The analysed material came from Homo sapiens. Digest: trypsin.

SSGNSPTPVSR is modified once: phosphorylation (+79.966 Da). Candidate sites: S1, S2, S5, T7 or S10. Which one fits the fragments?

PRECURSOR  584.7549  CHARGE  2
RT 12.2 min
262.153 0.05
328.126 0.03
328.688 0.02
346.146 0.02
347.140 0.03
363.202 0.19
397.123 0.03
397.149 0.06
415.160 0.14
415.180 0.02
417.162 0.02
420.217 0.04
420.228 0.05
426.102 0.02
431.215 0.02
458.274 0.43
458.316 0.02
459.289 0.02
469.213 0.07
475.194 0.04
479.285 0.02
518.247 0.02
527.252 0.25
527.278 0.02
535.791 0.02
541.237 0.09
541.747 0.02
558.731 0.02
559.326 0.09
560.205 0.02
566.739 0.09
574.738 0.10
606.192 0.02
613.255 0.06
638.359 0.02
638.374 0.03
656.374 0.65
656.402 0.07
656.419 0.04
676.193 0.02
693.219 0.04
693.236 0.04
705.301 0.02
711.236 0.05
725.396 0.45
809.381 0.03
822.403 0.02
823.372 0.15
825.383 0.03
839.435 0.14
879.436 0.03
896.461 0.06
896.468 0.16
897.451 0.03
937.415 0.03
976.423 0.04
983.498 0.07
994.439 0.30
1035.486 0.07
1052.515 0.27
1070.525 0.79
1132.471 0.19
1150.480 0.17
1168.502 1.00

Localization to S5 is in line with y6^2 at 328.688, y5 at 559.326 and y6 at 656.374; localization to T7 is not. S5, not S2, is consistent with y8^2 at 469.213, y7 at 823.372 and y9 at 994.439. On the basis of y10^2 at 541.237, y7 at 823.372 and y9 at 994.439, the site that fits is S5, not S1. The location is S5: SSGNS[Phospho]PTPVSR.

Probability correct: 0.99
Assignments: 262.153 = y2, 328.126 = b4-H2O, 328.688 = y6^2, 363.202 = y7-H3PO4^2, 415.160 = b5-H3PO4, 426.102 = internal-SGNS[Phospho], 458.274 = y4, 469.213 = y8^2, 541.237 = y10^2, 559.326 = y5, 613.255 = b7-H3PO4, 638.359 = y6-H2O, 656.374 = y6, 693.219 = b7-H2O, 711.236 = b7, 725.396 = y7-H3PO4, 809.381 = b9-H3PO4, 823.372 = y7, 839.435 = y8-H3PO4, 896.461 = y9-H3PO4, 937.415 = y8, 976.423 = y9-H2O, 983.498 = y10-H3PO4, 994.439 = y9, 1168.502 = precursor